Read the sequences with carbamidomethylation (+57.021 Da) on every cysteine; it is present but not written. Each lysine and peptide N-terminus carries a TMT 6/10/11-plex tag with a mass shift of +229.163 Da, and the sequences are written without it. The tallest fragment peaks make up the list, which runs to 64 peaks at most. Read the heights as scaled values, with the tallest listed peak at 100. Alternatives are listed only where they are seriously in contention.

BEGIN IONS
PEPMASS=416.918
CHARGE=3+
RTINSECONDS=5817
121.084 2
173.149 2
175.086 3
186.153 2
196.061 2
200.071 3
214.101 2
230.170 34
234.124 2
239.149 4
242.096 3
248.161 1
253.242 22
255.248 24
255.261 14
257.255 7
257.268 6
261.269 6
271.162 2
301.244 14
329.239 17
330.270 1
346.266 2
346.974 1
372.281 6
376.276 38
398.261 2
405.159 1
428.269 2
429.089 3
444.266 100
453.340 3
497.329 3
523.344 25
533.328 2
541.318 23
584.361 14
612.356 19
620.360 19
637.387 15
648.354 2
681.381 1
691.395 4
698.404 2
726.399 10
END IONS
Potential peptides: {"VDPANFK": 0.99}
Chemical formula: C52[13C]8H95N11[15N]2O15; Explained intensity: 71%; Stretches of unproven order: none
Annotation:
ion	m/z
y1	376.276
y2	523.344
y3	637.387
b1	329.239
b2	444.266
b3	541.318
b4	612.356
b5	726.399
y3-NH3	620.360
y4-NH3	691.395
a1	301.244
a4	584.361
a5	698.404
intact tag	230.170

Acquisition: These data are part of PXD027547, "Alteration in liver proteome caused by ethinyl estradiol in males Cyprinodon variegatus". Sampled organism(s): Cyprinodon variegatus. The sample: run type: fraction series; material: liver; sex: male; TMT mix: 5 ethinyl estradiol 100 ng/L pools and 5 solvent control (DMSO) pools; time: 7 days exposure. Cleavage enzyme: trypsin. Tandem mass spectra were obtained on LTQ Orbitrap Elite.